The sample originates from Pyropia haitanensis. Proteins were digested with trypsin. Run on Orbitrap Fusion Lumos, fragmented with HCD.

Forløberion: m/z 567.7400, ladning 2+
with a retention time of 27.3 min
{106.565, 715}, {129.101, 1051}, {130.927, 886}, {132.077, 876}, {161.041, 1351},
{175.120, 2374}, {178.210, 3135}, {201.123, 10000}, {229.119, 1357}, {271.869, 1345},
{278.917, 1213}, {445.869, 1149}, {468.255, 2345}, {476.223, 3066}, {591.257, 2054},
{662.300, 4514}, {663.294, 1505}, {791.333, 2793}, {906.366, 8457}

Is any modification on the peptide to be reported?
Modifications to report: none.

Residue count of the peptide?
Length: 9 residues.

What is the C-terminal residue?
Arginine, symbol R.

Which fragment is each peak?
175.12 is y(1); 476.22 is y(3); 591.26 is y(4); 662.30 is y(5); 791.33 is y(6); 906.37 is y(7); 229.12 is b(2); 201.12 is a(2)

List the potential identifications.
DLDEADWDR - 99%

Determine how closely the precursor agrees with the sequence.
The error is +2.6 ppm, given a calculated m/z of 567.7385.

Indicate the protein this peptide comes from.
Na+-ATPase (PyKPA2, I4DSP4, Pyropia yezoensis), residues 696 to 704; the same sequence is also encoded elsewhere (other genes: 1).

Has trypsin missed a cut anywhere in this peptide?
None.

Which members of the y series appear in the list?
y1, y3, y4, y5, y6 and y7.